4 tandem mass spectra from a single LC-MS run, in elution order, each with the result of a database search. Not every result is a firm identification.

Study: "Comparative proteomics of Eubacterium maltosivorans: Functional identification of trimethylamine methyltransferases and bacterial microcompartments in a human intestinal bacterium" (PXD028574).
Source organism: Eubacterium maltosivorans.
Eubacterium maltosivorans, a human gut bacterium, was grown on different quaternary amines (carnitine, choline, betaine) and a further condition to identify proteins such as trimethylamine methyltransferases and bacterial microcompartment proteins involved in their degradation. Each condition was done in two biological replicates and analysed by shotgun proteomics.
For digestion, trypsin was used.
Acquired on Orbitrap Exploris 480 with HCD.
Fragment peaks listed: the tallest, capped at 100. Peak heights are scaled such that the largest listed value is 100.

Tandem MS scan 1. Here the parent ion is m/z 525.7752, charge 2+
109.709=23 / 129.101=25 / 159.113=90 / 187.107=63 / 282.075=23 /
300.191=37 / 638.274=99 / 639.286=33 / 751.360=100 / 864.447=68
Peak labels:
* 751.360 = y6+
* 638.274 = y5+
* 159.113 = a2+
* 864.447 = y7+
* 187.107 = b2+
* 300.191 = b3+
Proposed sequence: SVILTMGC(+71.04)R
Confidence in the match: 35%
Measured neutral mass: 1049.536 Da

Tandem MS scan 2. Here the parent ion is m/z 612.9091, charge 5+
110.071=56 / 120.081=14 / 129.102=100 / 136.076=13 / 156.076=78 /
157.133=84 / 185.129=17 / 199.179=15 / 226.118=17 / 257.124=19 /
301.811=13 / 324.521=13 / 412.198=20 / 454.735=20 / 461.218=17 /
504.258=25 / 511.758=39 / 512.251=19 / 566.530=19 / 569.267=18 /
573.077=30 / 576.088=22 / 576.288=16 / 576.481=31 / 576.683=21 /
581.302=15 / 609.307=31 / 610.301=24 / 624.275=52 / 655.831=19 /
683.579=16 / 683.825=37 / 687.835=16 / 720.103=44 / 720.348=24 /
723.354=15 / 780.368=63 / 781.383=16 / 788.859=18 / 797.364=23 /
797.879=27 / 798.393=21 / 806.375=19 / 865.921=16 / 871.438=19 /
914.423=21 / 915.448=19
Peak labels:
* 157.133 = a2+
* 156.076 = y1+
* 780.368 = y7+
* 110.071 = H immonium
* 624.275 = y5+
* 609.307 = precursor-H2O^5
* 504.258 = b9++
* 610.301 = y11-NH3++
* 797.364 = y15++
* 576.088 = y26^5
* 914.423 = y17++
* 454.735 = y8++
* 257.124 = y2+
* 512.251 = y9++
* 569.267 = y10++
* 788.859 = y15-NH3++
* 185.129 = b2+
* 461.218 = y4+
* 576.288 = y26^5 M+1
* 723.354 = y6+
* 120.081 = F immonium
* 136.076 = Y immonium
Proposed sequence: AIKELDEAHILPHGGDQVNN(+0.98)KGVYGFTH
Confidence in the match: 45%
Close rivals: AIKELDEAHILPHGGDQVN(+0.98)NKGVYGFTH - 40%
Localization is not certain.
Measured neutral mass: 3059.509 Da

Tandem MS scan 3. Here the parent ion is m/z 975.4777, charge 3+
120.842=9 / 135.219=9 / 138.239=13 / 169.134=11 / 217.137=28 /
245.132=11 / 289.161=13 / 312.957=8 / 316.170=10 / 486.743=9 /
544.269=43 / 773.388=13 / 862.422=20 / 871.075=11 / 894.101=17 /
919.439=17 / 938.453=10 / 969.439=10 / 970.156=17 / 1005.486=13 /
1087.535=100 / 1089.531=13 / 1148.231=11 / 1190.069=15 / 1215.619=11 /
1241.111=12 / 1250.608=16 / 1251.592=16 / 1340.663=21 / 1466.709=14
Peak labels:
* 1087.535 = y9+
* 544.269 = y9++
* 217.137 = a2+
* 1340.663 = y23++
* 862.422 = y7+
* 894.101 = y23+++
* 919.439 = b16++
* 1250.608 = y10+
* 1190.069 = y20++
* 773.388 = b14++
* 289.161 = y2+
* 245.132 = b2+
* 1215.619 = b11+
* 316.170 = b3+
* 938.453 = y16-H2O++
* 486.743 = y8-H2O++
Proposed sequence: IMAETLEKN(+0.98)AIDKSEYPQTTELENR
Confidence in the match: 80%
Measured neutral mass: 2923.411 Da

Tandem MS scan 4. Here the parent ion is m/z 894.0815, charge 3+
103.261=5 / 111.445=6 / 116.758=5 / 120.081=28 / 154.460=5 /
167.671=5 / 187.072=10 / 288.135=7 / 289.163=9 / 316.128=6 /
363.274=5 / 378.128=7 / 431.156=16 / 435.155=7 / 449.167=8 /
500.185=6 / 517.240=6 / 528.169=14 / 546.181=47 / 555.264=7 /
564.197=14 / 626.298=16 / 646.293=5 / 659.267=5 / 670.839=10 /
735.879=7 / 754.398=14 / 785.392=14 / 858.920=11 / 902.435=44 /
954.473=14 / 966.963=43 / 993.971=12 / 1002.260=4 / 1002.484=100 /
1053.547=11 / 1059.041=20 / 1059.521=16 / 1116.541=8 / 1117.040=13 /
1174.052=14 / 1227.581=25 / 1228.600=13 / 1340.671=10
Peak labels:
* 1002.484 = y17++
* 546.181 = b5-H2O+
* 902.435 = y15++
* 966.963 = y16++
* 120.081 = F immonium
* 1227.581 = y10+
* 1059.041 = y18++
* 431.156 = b4-H2O+
* 626.298 = y5+
* 785.392 = y13++
* 1174.052 = y20++
* 954.473 = y8+
* 564.197 = b5+
* 754.398 = y6+
* 1117.040 = y19++ M+1
* 993.971 = y17-NH3++
* 858.920 = y14++
* 1053.547 = y9+
* 1340.671 = y11+
* 670.839 = y11++
* 187.072 = b2+
* 289.163 = y2+
* 1116.541 = y19++
* 449.167 = b4+
* 378.128 = int FDD
* 288.135 = int IC(+71.04)
* 555.264 = y4+
* 517.240 = int TQIC(+71.04)
* 316.128 = b3-H2O+
* 659.267 = b6-H2O+
Proposed sequence: EGFDDIAESFTQIC(+71.04)VAEKAHENR
Confidence in the match: 90%
Backbone bonds with an ion: 17 of 22; Measured neutral mass: 2679.223 Da